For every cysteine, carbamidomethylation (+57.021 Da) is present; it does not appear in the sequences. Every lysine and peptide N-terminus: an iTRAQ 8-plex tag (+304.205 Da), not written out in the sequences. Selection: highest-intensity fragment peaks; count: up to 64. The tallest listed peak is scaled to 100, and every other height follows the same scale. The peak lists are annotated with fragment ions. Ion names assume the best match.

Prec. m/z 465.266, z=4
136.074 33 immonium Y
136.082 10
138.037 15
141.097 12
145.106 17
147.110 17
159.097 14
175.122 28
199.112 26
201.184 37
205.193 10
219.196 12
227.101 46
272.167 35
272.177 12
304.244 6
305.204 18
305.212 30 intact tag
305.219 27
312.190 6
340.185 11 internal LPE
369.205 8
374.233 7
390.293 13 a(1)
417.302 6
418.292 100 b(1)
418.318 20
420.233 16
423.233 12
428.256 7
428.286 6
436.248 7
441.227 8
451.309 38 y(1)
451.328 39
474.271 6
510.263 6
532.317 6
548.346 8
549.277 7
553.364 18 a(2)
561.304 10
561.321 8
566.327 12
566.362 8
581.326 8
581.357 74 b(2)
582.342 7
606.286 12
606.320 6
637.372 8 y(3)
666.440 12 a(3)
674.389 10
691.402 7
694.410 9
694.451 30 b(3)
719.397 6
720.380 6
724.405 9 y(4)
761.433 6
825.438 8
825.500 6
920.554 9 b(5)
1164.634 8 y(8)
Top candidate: LYLPEITSADK
Reliability: good
Mods: only the fixed ones

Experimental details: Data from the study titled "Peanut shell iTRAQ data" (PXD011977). The biological source of the sample is Arachis hypogaea. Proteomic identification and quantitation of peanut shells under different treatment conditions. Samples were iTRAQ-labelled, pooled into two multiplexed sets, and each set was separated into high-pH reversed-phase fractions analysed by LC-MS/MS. Recorded for this sample: run type: fraction series; material: shell; extract: high-pH reversed-phase peptide fraction; itraq channels: mixed treatment conditions. Digestion: trypsin. The data come from TripleTOF 5600.